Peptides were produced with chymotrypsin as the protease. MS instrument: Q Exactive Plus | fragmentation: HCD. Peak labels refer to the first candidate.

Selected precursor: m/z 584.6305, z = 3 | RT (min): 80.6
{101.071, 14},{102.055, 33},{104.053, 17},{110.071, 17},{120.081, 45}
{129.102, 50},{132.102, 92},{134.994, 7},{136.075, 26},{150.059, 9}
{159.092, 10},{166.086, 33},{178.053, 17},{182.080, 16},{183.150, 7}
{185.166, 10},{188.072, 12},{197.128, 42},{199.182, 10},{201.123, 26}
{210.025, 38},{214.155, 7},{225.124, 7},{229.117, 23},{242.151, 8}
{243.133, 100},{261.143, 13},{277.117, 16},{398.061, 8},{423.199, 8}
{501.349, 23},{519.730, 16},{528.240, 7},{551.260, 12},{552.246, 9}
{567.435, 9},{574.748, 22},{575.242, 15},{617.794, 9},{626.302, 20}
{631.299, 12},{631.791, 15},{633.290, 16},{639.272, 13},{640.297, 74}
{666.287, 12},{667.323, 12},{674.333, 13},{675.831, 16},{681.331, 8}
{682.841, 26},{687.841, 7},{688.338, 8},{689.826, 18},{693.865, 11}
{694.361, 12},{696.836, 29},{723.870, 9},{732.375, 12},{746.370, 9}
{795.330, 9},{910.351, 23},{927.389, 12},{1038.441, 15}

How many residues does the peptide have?
Its length is 15 residues.

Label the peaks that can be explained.
132.102,y1
261.143,y2
423.199,b4
551.260,b5
666.287,b6
795.330,b7
910.351,b8
1038.441,b9
519.730,b9²⁺
640.297,b11²⁺
696.836,b12²⁺
746.370,b13²⁺
243.133,y2-H2O
574.748,b10-H2O²⁺
575.242,b10-NH3²⁺
631.299,b11-H2O²⁺
631.791,b11-NH3²⁺
687.841,b12-H2O²⁺
688.338,b12-NH3²⁺
201.123,internal VE-CO
214.155,internal QL-CO
229.117,internal VE
242.151,internal QL
101.071,imm. Q
102.055,imm. E
110.071,imm. H

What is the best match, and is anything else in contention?
IGDHQDEDKQLIVEL, probability 0.99

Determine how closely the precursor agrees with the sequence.
m/z (calc) = 584.6319; error = -2.3 ppm.